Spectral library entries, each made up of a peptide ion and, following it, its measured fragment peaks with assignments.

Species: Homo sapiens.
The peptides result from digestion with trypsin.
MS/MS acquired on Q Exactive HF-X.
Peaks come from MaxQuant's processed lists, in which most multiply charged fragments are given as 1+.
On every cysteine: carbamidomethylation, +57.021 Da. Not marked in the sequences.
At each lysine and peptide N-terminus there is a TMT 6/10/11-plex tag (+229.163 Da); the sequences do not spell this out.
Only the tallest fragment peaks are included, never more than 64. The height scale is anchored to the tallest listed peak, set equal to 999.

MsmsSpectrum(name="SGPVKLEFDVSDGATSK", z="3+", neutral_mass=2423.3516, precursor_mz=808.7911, productMz=np.array([2424.365,2407.357,2269.245,2267.240,2251.231,2195.201,2108.173,1949.018,1861.019,1732.957,1707.873,1618.933,1576.832,1553.797,1530.899,1525.805,1482.762,1431.829,1384.681,1316.803,1288.806,1275.705,1255.636,1185.625,1169.733,1141.740,1108.572,1040.689,1012.694,993.544,927.606,899.609,898.512,895.995,894.477,819.443,692.416,685.447,635.394,632.329,587.375,570.346,564.357,542.351,473.293,463.309,376.277,374.224,317.203,313.245,289.208,268.167,248.181,230.171,188.160,186.153,176.160,175.157,175.119,173.150,155.082,136.076,120.081,110.071]), intensity=np.array([905,97,366,150,75,46,51,45,59,231,176,39,41,184,99,93,108,957,43,77,50,135,68,56,362,90,62,134,70,158,238,62,135,40,226,41,401,44,55,53,39,46,153,60,41,137,203,111,143,39,75,42,129,999,60,65,68,43,90,111,81,44,72,95]), ion=["prec","","","","","","y16","","b14","b12","","","","","b10","","","b9","y11","b8","a8","","y10","","b7","a7","y9","b6","a6","y8","b5","a5","","","y7","","y5","","y4","","","b4","y3","a4","","y2","y1","b2","b1","","a1","","","intact tag","","","","","","","GP internal","","immonium F",""])
Certainty: almost certain

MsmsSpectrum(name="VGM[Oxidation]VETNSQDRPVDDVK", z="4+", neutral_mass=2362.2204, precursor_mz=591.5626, productMz=np.array([2363.327,1772.912,1713.864,1696.844,1602.834,1585.816,1501.786,1484.760,1446.712,1387.743,1343.735,1300.708,1283.684,1172.651,1128.496,1126.709,1057.624,1014.472,959.633,901.522,860.400,832.402,761.409,760.457,731.354,705.400,697.410,669.416,666.325,663.405,651.380,632.366,618.378,604.370,580.342,568.368,552.347,540.373,533.297,490.320,477.326,475.346,469.299,443.283,441.304,386.261,376.277,329.240,308.667,301.245,230.171,221.155,216.099,214.086,213.088,176.160,175.120,173.150,169.134,167.082,159.092,136.076,110.071,102.055]), intensity=np.array([235,37,68,65,294,125,221,76,36,286,45,116,49,112,37,35,265,94,62,187,72,41,92,48,246,88,148,56,42,37,70,294,43,240,158,100,101,480,999,52,99,350,257,54,146,675,586,101,60,79,547,75,64,38,76,36,95,39,37,37,48,91,180,263]), ion=["","","y13-H2O","","y12","y12-NH3","y11","y11-NH3","","y10","","y9","y9-NH3","y8","","","y7","","","y6","","","b5","","","y4","b5-CH4SO","","","","","b4","","a4","","b4-CH4SO","","","b3","","","y2","b3-CH4SO","","","b2","y1","b1","","a1","intact tag","","TN internal","","","","","","","","","","","immonium E"])
Certainty: almost certain